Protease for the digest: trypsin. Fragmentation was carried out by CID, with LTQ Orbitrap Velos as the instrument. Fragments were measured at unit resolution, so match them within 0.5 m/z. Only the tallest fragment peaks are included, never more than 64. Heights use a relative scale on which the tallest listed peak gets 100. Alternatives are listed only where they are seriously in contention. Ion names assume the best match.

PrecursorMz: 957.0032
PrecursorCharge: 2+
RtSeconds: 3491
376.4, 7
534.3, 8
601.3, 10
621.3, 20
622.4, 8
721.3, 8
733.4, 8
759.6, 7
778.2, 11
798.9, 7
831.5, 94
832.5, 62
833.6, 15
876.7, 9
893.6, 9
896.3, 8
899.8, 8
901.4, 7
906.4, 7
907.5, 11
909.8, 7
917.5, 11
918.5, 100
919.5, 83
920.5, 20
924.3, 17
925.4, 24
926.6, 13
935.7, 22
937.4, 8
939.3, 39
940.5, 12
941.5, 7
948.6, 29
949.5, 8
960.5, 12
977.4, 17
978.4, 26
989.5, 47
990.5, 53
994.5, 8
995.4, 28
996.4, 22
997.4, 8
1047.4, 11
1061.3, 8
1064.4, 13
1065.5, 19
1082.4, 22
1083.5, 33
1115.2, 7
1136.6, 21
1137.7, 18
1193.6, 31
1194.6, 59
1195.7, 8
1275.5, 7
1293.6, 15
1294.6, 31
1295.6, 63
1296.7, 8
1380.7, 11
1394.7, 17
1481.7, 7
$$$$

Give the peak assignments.
376.4 y1, 534.3 y3, 601.3 b6-H2O, 621.3 y4, 622.4 y4 iso1, 733.4 y13 2+, 798.9 y14 2+, 831.5 y6, 832.5 y6 iso1, 901.4 y7-NH3, 906.4 b9-H2O, 918.5 y7, 924.3 b9, 977.4 b10-H2O, 989.5 y8, 995.4 b10, 996.4 b10 iso1, 1064.4 b11-H2O, 1082.4 b11, 1136.6 y9, 1137.7 y9 iso1, 1193.6 y10, 1294.6 y11

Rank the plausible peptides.
TTDMAVTGFASPLSTGK[+229.1629]
Conf.: 0.99